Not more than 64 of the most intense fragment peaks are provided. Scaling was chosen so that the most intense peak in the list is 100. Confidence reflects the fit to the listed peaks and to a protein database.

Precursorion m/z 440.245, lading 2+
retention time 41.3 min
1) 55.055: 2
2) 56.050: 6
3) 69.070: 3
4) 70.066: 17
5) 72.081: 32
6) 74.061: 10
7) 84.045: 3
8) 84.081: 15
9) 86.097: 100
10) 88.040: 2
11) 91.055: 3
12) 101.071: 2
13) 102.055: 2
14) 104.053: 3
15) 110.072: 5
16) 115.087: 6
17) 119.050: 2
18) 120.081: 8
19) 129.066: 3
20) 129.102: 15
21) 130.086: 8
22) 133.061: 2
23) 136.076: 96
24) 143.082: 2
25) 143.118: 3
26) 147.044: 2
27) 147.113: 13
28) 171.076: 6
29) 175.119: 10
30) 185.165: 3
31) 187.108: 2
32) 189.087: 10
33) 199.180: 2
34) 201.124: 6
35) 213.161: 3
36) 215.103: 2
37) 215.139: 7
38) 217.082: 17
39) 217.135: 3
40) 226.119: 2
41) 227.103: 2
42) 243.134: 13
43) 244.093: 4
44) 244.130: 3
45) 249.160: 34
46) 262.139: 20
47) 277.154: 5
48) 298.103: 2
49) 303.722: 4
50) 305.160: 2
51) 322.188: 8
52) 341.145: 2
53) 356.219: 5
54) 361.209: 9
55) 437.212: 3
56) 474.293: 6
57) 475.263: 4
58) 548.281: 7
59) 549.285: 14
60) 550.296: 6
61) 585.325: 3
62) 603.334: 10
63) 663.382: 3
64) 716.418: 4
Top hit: YLELVDK
Confidence: high
Modified residues: none
Elemental formula: C41H66N8O13
Theoretical neutral mass: 878.4749 Da
Bonds covered: 6 of 6
Precursor neutral mass: 878.475 Da
Specificity: one end was not made by the enzyme
Residues whose order the peaks leave open: none
Fragment ions:
1) 55.055: 2 ?
2) 56.050: 6 ?
3) 69.070: 3 ?
4) 70.066: 17 ?
5) 72.081: 32 V immonium
6) 74.061: 10 ?
7) 84.045: 3 E-H2O immonium
8) 84.081: 15 K-NH3 immonium
9) 86.097: 100 L/I immonium
10) 88.040: 2 D immonium
11) 91.055: 3 ?
12) 101.071: 2 ?
13) 102.055: 2 E immonium
14) 104.053: 3 ?
15) 110.072: 5 ?
16) 115.087: 6 ?
17) 119.050: 2 ?
18) 120.081: 8 ?
19) 129.066: 3 ?
20) 129.102: 15 y1-H2O
21) 130.086: 8 y1-NH3
22) 133.061: 2 ?
23) 136.076: 96 Y immonium
24) 143.082: 2 ?
25) 143.118: 3 ?
26) 147.044: 2 ?
27) 147.113: 13 y1
28) 171.076: 6 ?
29) 175.119: 10 ?
30) 185.165: 3 internal LV-CO
31) 187.108: 2 internal VD-CO
32) 189.087: 10 ?
33) 199.180: 2 ?
34) 201.124: 6 ?
35) 213.161: 3 internal LV
36) 215.103: 2 internal VD
37) 215.139: 7 internal LE-CO
38) 217.082: 17 ?
39) 217.135: 3 ?
40) 226.119: 2 ?
41) 227.103: 2 ?
42) 243.134: 13 internal LE
43) 244.093: 4 ?
44) 244.130: 3 y2-H2O
45) 249.160: 34 a2
46) 262.139: 20 y2
47) 277.154: 5 b2
48) 298.103: 2 ?
49) 303.722: 4 ?
50) 305.160: 2 ?
51) 322.188: 8 ?
52) 341.145: 2 ?
53) 356.219: 5 internal LEL
54) 361.209: 9 y3
55) 437.212: 3 ?
56) 474.293: 6 y4
57) 475.263: 4 ?
58) 548.281: 7 ?
59) 549.285: 14 ?
60) 550.296: 6 ?
61) 585.325: 3 y5-H2O
62) 603.334: 10 y5
63) 663.382: 3 ?
64) 716.418: 4 y6

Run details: The biological source of the sample is Fructobacillus tropaeoli. The peptides result from digestion with trypsin. Fragmentation was carried out by HCD, with Q Exactive HF as the instrument.